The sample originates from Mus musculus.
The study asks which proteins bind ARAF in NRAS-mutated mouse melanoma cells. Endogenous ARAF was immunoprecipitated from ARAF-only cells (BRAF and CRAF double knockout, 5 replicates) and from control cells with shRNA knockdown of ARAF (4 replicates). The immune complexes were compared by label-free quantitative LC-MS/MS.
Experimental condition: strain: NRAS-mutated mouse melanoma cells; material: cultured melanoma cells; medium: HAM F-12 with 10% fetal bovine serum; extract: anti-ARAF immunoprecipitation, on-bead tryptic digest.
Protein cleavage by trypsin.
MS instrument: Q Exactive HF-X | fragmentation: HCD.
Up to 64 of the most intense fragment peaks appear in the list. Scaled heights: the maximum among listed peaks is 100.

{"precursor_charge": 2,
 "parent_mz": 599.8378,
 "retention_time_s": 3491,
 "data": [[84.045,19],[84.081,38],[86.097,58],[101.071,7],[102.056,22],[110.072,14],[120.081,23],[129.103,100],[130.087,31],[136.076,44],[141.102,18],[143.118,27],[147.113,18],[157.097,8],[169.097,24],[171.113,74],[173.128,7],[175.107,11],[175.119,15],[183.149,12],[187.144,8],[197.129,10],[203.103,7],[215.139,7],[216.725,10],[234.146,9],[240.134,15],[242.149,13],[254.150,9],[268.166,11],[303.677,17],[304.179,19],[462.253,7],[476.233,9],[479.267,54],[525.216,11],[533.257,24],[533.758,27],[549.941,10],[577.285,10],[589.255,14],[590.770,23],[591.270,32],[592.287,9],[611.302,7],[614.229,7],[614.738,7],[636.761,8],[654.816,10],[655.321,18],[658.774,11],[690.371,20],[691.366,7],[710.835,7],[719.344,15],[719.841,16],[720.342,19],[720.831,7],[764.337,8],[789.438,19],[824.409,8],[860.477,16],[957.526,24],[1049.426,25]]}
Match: VAAPAVLN(deam)DISK (prob. 99%)
Modified residues: deamidation on N8 | Chemical formula: C53H91N13O18 | Theoretical neutral mass: 1197.6605 Da | Intensity explained: 46% | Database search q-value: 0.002 | Protein match: Protein PRRC2C (Prrc2c, Q3TLH4) | Position in protein: 1948-1959 | Organism: Mus musculus | Order taken from the database: V1-A2, D9-I10
Labelled peaks:
84.081  imm. K-NH3
86.097  imm. L/I
129.103  y1-H2O
130.087  y1-NH3
143.118  a2
147.113  y1
171.113  b2
234.146  y2
240.134  int(AAP)
242.149  b3
268.166  int(PAV)
462.253  y4
479.267  y9(2+)
577.285  y5
611.302  int(PAVLN(deam)D)
690.371  y6
789.438  y7
860.477  y8
957.526  y9